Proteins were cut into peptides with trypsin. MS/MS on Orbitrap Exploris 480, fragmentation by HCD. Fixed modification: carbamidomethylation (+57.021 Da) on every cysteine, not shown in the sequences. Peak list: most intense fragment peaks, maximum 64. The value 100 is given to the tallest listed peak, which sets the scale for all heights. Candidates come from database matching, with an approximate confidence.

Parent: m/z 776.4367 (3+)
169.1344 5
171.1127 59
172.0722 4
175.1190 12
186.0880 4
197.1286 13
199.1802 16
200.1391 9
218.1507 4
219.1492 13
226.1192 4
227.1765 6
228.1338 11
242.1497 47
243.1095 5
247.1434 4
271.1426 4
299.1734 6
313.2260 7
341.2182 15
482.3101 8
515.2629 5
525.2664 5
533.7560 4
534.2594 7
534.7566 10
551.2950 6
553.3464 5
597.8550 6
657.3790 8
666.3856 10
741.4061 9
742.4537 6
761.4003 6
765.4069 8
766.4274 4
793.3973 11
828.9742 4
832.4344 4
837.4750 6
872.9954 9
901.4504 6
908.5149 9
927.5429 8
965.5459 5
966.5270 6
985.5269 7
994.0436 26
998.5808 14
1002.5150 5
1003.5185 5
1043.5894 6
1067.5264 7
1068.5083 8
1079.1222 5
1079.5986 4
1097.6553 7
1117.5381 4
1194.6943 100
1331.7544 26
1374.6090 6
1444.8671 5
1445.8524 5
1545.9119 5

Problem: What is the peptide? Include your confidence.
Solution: VAAVGNAAQTLHPVAGQGLNLGLR
Reliability: 0.99

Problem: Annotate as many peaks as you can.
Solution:
1194.6943 → y12+
171.1127 → b2+
242.1497 → b3+
994.0436 → y20++
1331.7544 → y13+
341.2182 → b4+
998.5808 → y10+
197.1286 → internal-PV
175.1190 → y1+
228.1338 → internal-LN
666.3856 → y13++
200.1391 → internal-LN-CO
908.5149 → y18++
872.9954 → y17++
927.5429 → y9+
985.5269 → y20-NH3++
313.2260 → a4+
1097.6553 → y11+
1043.5894 → y21++
742.4537 → y7+
597.8550 → y12++
299.1734 → internal-QGL
837.4750 → y16++
1444.8671 → y14+
243.1095 → internal-GNA
965.5459 → y19++
1545.9119 → y15+
169.1344 → internal-PV-CO
271.1426 → internal-VGN
828.9742 → y16-NH3++
186.0880 → internal-NA
172.0722 → internal-GN

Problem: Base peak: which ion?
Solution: The signal at m/z 1194.6943 corresponds to y12+, namely the last 12 residues (PVAGQGLNLGLR), charge 1+.